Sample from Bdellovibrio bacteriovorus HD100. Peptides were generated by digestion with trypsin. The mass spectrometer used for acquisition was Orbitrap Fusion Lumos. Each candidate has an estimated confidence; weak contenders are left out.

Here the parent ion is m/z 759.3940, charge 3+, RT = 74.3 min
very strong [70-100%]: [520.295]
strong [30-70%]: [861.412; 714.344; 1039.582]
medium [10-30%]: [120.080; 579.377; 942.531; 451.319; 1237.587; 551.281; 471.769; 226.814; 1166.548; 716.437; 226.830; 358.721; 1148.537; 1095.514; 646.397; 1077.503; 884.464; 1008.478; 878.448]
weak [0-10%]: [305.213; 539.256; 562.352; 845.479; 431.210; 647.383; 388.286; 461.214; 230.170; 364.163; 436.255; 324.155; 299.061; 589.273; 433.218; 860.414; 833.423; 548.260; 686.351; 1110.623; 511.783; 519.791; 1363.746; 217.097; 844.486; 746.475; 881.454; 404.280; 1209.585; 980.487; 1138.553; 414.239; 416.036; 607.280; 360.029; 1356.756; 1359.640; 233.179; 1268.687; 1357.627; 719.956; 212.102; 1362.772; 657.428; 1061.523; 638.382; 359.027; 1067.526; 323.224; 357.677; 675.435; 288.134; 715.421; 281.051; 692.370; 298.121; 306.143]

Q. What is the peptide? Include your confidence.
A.
1. (+304.21)-MDYFFSAAPPEHQK(+304.21) 99%

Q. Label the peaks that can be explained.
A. y6 2+ 520.295; b4 861.412; b3 714.344; y6 1039.582; immonium F 120.080; y2 579.377; y5 942.531; y1 451.319; b8 1237.587; b2 551.281; y5 2+ 471.769; b7 1166.548; y3 716.437; y3 2+ 358.721; b7-H2O 1148.537; b6 1095.514; b6-H2O 1077.503; b5 1008.478; intact tag 305.213; y2-NH3 562.352; y4 845.479; int. PPEH 461.214; int. PEH 364.163; b1 436.255; int. PPE 324.155; int. PPEHQ 589.273; a3 686.351; y7 1110.623; y6-NH3 2+ 511.783; a8 1209.585; a5 980.487; a7 1138.553; y4-H2O 2+ 414.239; y9 1268.687; int. FSA-H2O 288.134; int. FSA 306.143

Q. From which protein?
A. Putative membrane protein (Bd2878, Q6MJA3), residues 29 to 42.

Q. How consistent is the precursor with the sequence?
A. The theoretical value, m/z 759.3937, yields a relative error of +0.4 ppm.